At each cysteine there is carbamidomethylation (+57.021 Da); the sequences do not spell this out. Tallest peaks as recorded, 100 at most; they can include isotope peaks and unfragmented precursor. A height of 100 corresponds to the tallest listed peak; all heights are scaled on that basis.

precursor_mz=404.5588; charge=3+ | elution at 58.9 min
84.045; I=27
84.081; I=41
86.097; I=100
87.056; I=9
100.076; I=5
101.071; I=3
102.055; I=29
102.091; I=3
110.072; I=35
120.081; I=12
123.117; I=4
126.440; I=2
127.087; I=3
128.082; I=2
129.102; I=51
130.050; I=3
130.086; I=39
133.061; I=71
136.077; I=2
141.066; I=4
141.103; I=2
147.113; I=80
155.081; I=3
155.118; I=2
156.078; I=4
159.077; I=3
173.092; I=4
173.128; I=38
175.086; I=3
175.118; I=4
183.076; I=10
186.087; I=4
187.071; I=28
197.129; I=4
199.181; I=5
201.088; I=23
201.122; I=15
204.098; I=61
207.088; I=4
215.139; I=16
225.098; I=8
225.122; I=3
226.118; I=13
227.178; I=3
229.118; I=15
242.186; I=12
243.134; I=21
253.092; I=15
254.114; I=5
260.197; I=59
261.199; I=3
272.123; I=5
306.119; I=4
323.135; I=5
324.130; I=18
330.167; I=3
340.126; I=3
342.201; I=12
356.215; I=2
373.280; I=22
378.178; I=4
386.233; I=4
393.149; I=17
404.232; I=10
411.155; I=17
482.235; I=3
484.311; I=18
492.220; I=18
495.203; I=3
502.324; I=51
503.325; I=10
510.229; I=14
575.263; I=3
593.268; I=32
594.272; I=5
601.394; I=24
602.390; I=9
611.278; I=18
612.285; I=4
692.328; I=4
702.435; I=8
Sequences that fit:
  ADHSVTVEILK, 99%
Modifications: none; Theoretical neutral mass: 1210.6558 Da; Precursor mass error: -1.0 ppm; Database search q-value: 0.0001; Protein's organism: Taeniopygia guttata; Precursor neutral mass: 1210.655 Da; Residues the ladder does not order: A1-D2, S4-V5
Peak labels:
y1 147.113
y2 260.197
y3 373.280
y4 502.324
y5 601.394
y6 702.435
b2 187.071
b3 324.130
b5 510.229
b6 611.278
y1-H2O 129.102
y1-NH3 130.086
y2-H2O 242.186
y4-H2O 484.311
b3-H2O 306.119
b4-H2O 393.149
b5-H2O 492.220
b6-H2O 593.268
a2 159.077
a5 482.235
int VT-CO 173.128
int VT 201.122
int HS-H2O 207.088
int EI-CO 215.139
int HS 225.098
int EI-H2O 225.122
int VE 229.118
int EI 243.134
int DH 253.092
int TVE 330.167
int DHS 340.126
int VEI 342.201
int EIL 356.215
imm E-H2O 84.045
imm K-NH3 84.081
imm L/I 86.097
imm E 102.055
imm H 110.072
y2 13C 261.199
y4 13C 503.325
b6-H2O 13C 594.272
b6 13C 612.285

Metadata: Sample: Taeniopygia guttata. Recorded for this sample: run type: fraction series; extract: RIPA buffer protein extract, SDS-PAGE in-gel tryptic digest. The peptides come from proteins digested with trypsin. Fragment spectra were generated by HCD and measured on Q Exactive.